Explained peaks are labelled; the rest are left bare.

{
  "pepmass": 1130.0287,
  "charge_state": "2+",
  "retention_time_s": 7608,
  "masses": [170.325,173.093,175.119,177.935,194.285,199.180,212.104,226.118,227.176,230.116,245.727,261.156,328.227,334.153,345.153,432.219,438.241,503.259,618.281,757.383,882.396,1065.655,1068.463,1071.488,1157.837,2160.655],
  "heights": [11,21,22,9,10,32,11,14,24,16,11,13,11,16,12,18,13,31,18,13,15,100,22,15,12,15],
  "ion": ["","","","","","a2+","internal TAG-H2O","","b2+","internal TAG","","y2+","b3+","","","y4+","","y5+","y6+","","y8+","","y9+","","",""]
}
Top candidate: LITAGNFNM(+15.99)NVWTYDAGNNK [90%]
Mods: oxidation on M9
Monoisotopic mass: 2258.0426 Da
Share of listed intensity explained: 42%
Bonds covered: 8 of 19
Neutral mass: 2258.043 Da
Stretches of unproven order: A4-V11, T13-Y14, G17-N18, N19-K20

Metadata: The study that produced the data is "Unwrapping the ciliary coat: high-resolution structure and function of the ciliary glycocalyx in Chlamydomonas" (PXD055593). The biological material was derived from Chlamydomonas reinhardtii. The study characterises the ciliary glycocalyx of Chlamydomonas reinhardtii, whose main component is the mucin-like glycoprotein FMG1B, using cryo-EM, cryo-ET and proteomics, and compares wild type with fmg1b and fmg1a-fmg1b mutants. The runs deposited here are in-source CID LC-MS/MS analyses of isolated cilia from the wild-type strain, used to identify N-glycosites of FMG1B. The sample: strain: M32; genotype: wild type; material: isolated cilia. Protease used: trypsin. Run on Q Exactive HF, fragmented with HCD.